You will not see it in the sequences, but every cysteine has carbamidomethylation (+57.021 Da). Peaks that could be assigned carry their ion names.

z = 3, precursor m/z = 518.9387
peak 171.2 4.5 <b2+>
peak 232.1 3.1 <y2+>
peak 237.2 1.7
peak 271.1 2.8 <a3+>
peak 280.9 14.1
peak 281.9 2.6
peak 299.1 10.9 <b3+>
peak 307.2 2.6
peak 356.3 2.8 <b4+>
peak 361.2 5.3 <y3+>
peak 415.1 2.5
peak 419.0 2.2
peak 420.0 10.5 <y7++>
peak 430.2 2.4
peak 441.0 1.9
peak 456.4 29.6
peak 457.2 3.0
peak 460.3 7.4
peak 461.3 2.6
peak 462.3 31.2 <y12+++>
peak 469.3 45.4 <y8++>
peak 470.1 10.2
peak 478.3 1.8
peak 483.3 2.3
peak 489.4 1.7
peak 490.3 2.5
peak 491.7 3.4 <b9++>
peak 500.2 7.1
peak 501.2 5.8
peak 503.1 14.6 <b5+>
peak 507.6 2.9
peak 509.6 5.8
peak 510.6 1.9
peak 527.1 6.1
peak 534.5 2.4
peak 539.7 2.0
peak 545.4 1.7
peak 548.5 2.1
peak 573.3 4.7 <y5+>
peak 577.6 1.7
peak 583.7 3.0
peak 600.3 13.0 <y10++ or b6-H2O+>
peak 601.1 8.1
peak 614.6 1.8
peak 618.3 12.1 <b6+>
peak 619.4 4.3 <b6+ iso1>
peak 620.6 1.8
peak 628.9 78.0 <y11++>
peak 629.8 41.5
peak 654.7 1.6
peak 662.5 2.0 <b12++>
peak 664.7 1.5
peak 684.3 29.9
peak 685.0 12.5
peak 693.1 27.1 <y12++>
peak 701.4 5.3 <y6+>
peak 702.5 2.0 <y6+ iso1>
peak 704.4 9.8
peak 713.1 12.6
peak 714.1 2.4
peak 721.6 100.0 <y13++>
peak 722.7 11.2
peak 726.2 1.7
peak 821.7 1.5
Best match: IGQGFDVHQLVEGR
How sure: 0.99
Other candidates: none close
Elemental formula: C68H107N21O21
Theoretical neutral mass: 1553.7950 Da
Precursor error: -0.5 ppm
Matched intensity: 59%
Bonds covered: 11 of 13
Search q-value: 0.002
Protein match: 2-C-methyl-D-erythritol 2,4-cyclodiphosphate synthase (ispF, A0A7W0BZH1)
Residues: 4-17
Taxon: Thermaerobacillus caldiproteolyticus

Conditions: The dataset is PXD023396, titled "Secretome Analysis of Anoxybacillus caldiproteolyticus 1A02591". The biological source of the sample is Thermaerobacillus caldiproteolyticus. Proteins were subjected to digestion with trypsin. Spectra were acquired by CID fragmentation; the instrument was LTQ Orbitrap Elite. Fragment m/z values are accurate only to about 0.5.